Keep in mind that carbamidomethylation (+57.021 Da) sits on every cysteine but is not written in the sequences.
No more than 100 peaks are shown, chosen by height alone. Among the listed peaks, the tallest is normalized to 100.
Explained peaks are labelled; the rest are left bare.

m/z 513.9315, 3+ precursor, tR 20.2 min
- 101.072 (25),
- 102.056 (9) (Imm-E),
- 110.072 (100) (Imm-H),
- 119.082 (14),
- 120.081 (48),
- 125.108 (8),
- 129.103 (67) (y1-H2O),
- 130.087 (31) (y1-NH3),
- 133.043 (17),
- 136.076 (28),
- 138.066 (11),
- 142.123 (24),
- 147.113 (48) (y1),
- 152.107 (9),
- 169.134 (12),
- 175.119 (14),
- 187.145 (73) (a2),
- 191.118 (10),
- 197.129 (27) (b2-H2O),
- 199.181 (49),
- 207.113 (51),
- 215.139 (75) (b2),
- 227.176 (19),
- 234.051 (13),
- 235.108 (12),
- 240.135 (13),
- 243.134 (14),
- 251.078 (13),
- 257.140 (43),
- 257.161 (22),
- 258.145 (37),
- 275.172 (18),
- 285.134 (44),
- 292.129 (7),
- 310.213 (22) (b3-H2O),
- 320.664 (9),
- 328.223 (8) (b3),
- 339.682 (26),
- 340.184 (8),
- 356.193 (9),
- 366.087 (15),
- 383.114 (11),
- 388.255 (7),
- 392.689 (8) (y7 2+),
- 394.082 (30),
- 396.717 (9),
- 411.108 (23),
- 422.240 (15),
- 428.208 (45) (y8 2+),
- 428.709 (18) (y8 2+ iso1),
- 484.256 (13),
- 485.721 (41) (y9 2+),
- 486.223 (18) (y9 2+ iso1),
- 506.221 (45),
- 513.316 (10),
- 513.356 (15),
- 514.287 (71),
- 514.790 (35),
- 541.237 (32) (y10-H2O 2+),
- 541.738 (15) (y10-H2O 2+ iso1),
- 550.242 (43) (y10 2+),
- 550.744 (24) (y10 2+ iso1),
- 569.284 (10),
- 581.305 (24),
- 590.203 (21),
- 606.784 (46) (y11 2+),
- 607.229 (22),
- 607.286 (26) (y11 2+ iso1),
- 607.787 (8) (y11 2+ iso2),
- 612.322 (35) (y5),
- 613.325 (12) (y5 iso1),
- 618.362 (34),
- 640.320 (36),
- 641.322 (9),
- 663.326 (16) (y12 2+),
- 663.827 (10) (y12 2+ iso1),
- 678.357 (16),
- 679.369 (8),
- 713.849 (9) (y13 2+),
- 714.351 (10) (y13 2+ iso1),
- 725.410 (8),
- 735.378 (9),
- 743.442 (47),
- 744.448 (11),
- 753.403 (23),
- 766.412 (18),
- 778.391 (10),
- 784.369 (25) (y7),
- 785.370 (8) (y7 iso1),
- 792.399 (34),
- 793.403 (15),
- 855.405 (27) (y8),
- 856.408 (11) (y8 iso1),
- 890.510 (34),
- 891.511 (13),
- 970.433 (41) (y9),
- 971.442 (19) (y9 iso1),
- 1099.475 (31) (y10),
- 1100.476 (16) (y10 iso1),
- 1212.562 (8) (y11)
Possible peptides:
#1 LTIIEN[Deamidated]AGDGHRDK [0.99]
Mods: deamidation on N6 | Explained intensity: 44% | Observed mass: 1538.773 Da | Order taken from the database: G8-D9, G10-D13

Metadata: Sample species: Actinia fragacea. Sample conditions: extract: SDT buffer protein extract, trypsin digest. Digestion enzyme: trypsin. Instrument: Q Exactive HF, HCD.